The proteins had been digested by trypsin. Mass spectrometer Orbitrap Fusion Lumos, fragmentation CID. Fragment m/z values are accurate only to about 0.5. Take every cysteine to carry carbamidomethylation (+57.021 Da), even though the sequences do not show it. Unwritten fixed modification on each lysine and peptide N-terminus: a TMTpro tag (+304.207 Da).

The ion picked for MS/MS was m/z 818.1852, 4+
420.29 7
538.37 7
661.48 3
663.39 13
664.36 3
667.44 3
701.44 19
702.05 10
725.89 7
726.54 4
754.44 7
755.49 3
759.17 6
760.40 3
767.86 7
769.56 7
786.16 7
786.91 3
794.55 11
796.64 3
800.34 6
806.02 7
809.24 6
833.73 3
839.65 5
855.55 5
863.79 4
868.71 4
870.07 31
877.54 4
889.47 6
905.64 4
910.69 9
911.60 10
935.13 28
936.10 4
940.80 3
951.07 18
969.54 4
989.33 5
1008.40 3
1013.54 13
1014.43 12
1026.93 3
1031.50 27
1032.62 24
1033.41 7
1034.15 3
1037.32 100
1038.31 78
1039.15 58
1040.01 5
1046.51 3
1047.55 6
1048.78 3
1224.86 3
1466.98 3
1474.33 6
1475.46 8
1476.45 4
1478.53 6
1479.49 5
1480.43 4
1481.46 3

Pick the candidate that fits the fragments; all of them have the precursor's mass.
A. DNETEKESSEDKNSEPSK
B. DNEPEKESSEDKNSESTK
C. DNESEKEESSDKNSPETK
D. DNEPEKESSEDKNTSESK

D. Matched b and y ions stand at 8 for A, 20 for B, 7 for C and 26 for D.

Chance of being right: 99%
Peak assignments: y15+++ at 870.07, b11++ at 935.13, y7++ at 701.44, y17+++ at 951.07, b3 at 663.39, y13+++ at 794.55, b16+++ at 911.60, y11++ at 910.69, b1 at 420.29, y4 at 754.44, y2 at 538.37, b8++ at 769.56, b5 at 889.47, y5 at 855.55, b10++ at 877.54, y6 at 969.54, b6++ at 661.48, b3 isotope at 664.36, y3 at 667.44, y4 isotope at 755.49